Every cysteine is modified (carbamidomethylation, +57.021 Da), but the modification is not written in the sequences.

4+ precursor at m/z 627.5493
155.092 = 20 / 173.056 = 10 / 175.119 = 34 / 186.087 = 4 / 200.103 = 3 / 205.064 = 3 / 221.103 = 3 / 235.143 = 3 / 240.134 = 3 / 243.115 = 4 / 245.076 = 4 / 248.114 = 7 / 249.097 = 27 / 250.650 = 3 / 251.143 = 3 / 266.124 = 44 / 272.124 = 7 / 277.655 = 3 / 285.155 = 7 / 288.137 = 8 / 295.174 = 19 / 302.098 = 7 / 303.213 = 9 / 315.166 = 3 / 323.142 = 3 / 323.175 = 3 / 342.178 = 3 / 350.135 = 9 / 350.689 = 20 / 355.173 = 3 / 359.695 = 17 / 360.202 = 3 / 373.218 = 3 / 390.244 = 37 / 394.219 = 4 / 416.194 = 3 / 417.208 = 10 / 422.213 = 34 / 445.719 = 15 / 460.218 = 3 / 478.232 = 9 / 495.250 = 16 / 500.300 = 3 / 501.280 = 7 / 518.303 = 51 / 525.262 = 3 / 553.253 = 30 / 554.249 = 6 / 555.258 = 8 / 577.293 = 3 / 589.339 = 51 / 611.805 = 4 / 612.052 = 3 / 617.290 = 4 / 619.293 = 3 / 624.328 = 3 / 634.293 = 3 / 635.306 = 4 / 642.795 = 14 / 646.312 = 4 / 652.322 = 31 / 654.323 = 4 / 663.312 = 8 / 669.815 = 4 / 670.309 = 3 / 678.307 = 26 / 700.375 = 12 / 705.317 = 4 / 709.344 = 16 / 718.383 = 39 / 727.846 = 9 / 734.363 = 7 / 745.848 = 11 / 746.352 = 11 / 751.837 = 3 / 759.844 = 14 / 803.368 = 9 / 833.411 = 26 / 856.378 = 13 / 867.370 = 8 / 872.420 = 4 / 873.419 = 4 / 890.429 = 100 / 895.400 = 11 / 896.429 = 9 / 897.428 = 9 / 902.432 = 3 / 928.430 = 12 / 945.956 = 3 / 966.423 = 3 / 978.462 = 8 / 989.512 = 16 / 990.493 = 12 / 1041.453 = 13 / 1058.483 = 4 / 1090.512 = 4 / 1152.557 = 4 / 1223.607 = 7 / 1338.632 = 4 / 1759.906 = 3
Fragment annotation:
* 175.12 = y1
* 303.21 = y2
* 390.24 = y3
* 518.30 = y4
* 589.34 = y5
* 295.17 = y5++
* 718.38 = y6
* 359.70 = y6++
* 240.13 = y6+++
* 833.41 = y7
* 417.21 = y7++
* 890.43 = y8
* 445.72 = y8++
* 495.25 = y9++
* 1152.56 = y10
* 1223.61 = y11
* 1338.63 = y12
* 669.82 = y12++
* 928.43 = y17++
* 619.29 = y17+++
* 266.12 = b2
* 323.14 = b3
* 422.21 = b4
* 553.25 = b5
* 652.32 = b6
* 709.34 = b7
* 355.17 = b7++
* 856.38 = b8
* 1041.45 = b10
* 642.80 = b12++
* 678.31 = b13++
* 759.84 = b14++
* 895.40 = b17++
* 373.22 = y3-NH3
* 501.28 = y4-NH3
* 250.65 = y4-H2O++
* 251.14 = y4-NH3++
* 700.38 = y6-H2O
* 350.69 = y6-H2O++
* 872.42 = y8-H2O
* 896.43 = y17-CH4SO++
* 248.11 = b2-H2O
* 249.10 = b2-NH3
* 394.22 = a4
* 525.26 = a5
* 624.33 = a6
* 173.06 = int GD
* 186.09 = int QG
* 200.10 = int AQ
* 205.06 = int GM[Oxidation]
* 245.08 = int DE
* 272.12 = int VGD
* 285.16 = int QGV
* 288.14 = int GVM
* 302.10 = int GDE
* 315.17 = int KDA
* 350.14 = int DAY
* 416.19 = int QGVM
* 873.42 = y8-H2O iso1
First choice: HQGVMVGM[Oxidation]GQKDAYVGDEAQSKR
How sure: secure
Mods: oxidation on M8 | Molecular formula: C103H167N33O36S2 | Monoisotopic mass: 2506.1693 Da | Precursor error: -0.5 ppm | Bond coverage: 20 of 22 | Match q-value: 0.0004 | Order taken from the database: H1-Q2, G9-Q10

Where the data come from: The sample: organism: Trichodesmium; material: colonies of mixed morphology; setting: open ocean surface, subtropical Atlantic; extract: SDS protein extract, tryptic digest. Cleavage enzyme: trypsin. What were the spectra measured on? Q Exactive HF.